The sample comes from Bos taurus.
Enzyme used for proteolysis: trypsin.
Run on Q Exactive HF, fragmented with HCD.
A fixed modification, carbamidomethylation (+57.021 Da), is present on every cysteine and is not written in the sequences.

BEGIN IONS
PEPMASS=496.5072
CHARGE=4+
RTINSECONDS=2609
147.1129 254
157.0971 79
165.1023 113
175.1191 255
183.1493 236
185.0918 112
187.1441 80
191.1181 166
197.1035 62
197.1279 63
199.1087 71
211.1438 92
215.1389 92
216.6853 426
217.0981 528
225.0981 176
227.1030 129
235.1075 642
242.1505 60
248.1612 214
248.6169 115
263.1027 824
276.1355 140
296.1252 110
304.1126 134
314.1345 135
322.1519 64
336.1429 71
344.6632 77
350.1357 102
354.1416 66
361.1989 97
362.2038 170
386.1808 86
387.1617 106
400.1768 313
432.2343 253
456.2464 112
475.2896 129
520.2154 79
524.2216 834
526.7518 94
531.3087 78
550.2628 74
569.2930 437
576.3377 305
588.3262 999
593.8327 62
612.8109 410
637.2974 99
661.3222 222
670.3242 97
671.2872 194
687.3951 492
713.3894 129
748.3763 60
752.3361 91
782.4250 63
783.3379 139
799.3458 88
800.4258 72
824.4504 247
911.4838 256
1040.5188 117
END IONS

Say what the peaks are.
m/z 147.11: y_1
m/z 248.16: y_2
m/z 336.14: b_5²⁺
m/z 362.20: y_3
m/z 387.16: b_3
m/z 400.18: b_6²⁺
m/z 475.29: y_4
m/z 524.22: b_4
m/z 526.75: b_9-H2O²⁺
m/z 576.34: y_5
m/z 671.29: b_5
m/z 713.39: y_6
m/z 782.43: y_7-H2O
m/z 799.35: b_6
m/z 800.43: y_7

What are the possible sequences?
DRDHFQLGTLSHTLNTK
Chance of being right: 0.99
Apparently also in the isolation window: FDSPESHVGVAWR, charge 3, m/z 496.24; its peaks: y_1 175.12, b_2 263.10, b_3 350.14, y_2 361.20, y_3 432.23, y_5 588.33, y_6 687.40, y_7 824.45, y_8 911.48